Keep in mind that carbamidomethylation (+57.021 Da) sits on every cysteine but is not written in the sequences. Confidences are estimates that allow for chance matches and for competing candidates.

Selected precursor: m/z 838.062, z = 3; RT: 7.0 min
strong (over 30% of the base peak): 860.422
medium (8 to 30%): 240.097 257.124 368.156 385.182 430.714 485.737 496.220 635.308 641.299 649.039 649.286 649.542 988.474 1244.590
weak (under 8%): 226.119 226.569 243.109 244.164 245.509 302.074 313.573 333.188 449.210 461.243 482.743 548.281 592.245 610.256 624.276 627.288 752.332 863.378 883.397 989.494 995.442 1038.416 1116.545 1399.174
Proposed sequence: QQQQQQQQNQQQQPQSSQGTR at M+1
Match confidence: very likely, 90%
Other candidates: none
Elemental formula: C97H159N39O40; Theoretical neutral mass: 2510.1607 Da; Bonds covered: 11 of 20; From protein: MYND-type zinc finger-containing chromatin reader ZMYND8 (ZMYND8, Q9ULU4); Location: 840-860; Organism: Homo sapiens; Precursor neutral mass: 2511.164 Da (M+1 peak)
Peak annotations:
y8+	860.42
y8++	430.71
b3-NH3+	368.16
y6+	635.31
b2-NH3+	240.10
b2+	257.12
b5+	641.30
y11+	1244.59
b3+	385.18
y9+	988.47
b4-NH3+	496.22
y9-H2O++	485.74
y5+	548.28
b6-NH3+	752.33
y3+	333.19
b5-NH3+	624.28
y10+	1116.55
int QN	243.11
y4+	461.24
int QP	226.12

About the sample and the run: The sample was obtained from Homo sapiens. The sample: strain: U2OS; treatment: hydroxyurea; time: 24 h; extract: His10-SUMO-2 conjugate purification (denaturing). Proteins were proteolysed with trypsin. Precursor fragmentation: HCD.